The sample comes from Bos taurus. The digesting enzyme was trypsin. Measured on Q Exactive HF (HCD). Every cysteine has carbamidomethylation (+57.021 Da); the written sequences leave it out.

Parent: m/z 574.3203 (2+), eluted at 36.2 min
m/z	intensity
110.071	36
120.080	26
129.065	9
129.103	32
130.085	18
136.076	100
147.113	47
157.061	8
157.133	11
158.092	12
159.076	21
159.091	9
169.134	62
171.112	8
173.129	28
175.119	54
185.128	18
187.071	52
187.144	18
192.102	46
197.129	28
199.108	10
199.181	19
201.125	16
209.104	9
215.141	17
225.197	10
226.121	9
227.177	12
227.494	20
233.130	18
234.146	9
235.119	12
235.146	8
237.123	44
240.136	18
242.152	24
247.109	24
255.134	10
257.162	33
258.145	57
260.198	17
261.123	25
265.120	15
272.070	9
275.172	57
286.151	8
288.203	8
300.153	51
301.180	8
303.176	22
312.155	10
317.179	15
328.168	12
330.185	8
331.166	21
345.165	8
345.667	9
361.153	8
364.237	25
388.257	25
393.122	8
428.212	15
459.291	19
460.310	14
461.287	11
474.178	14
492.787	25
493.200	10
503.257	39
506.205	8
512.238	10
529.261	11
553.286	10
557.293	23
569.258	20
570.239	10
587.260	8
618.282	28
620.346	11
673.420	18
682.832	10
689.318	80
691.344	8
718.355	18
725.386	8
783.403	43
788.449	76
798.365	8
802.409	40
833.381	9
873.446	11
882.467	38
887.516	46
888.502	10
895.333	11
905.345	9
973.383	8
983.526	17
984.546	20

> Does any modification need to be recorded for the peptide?
Yes. To be listed: deamidation on N4.

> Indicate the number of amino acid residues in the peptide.
The peptide has 10 residues.

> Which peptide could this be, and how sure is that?
YPVN[+0.9840]SINVLK 95%

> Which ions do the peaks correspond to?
{"y1": 147.113, "y2": 260.198, "y6": 673.420, "y7": 788.449, "y8": 887.516, "y9++": 492.787, "b2": 261.123, "y1-H2O": 129.103, "y1-NH3": 130.085, "b9-H2O": 983.526, "a2": 233.130, "imm Y": 136.076}